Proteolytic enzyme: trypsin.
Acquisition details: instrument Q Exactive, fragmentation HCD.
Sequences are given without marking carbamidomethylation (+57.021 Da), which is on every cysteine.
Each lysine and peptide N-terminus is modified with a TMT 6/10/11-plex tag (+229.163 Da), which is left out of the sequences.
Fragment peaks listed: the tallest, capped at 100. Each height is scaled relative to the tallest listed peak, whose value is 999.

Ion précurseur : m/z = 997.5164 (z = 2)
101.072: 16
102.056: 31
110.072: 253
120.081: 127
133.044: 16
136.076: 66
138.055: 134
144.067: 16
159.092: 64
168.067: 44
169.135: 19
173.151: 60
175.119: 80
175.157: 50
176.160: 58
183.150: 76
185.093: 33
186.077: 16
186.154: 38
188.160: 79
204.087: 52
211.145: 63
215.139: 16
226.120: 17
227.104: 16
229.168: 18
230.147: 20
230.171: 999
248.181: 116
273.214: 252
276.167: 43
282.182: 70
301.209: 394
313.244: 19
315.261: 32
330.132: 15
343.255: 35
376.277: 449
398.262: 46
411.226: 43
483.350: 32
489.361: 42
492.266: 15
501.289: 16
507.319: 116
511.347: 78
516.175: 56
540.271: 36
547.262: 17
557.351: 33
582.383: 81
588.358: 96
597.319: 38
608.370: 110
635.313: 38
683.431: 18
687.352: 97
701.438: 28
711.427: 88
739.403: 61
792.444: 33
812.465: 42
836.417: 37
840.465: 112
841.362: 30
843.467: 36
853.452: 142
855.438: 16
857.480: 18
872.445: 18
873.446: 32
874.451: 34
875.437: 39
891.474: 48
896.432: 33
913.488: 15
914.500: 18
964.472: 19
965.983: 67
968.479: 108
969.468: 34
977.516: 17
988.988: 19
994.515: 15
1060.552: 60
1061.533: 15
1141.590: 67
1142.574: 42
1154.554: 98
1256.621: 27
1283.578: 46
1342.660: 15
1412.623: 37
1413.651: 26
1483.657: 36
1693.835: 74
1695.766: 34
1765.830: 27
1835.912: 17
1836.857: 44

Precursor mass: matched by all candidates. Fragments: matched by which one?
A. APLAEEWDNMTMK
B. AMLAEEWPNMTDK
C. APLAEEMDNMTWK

A fits best.

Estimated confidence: high, 99%
What each peak is: 376.277 y1 | 507.319 y2 | 608.370 y3 | 739.403 y4 | 853.452 y5 | 968.479 y6 | 1154.554 y7 | 1283.578 y8 | 1412.623 y9 | 1483.657 y10 | 1693.835 y12 | 301.209 b1 | 398.262 b2 | 511.347 b3 | 582.383 b4 | 711.427 b5 | 840.465 b6 | 1141.590 b8 | 836.417 y5-NH3 | 273.214 a1 | 483.350 a3 | 683.431 a5 | 988.988 p-NH3 2+ | 282.182 internal PLA | 330.132 internal AEE | 411.226 internal PLAE | 540.271 internal PLAEE | 102.056 imm(E) | 159.092 imm(W) | 230.171 tag ion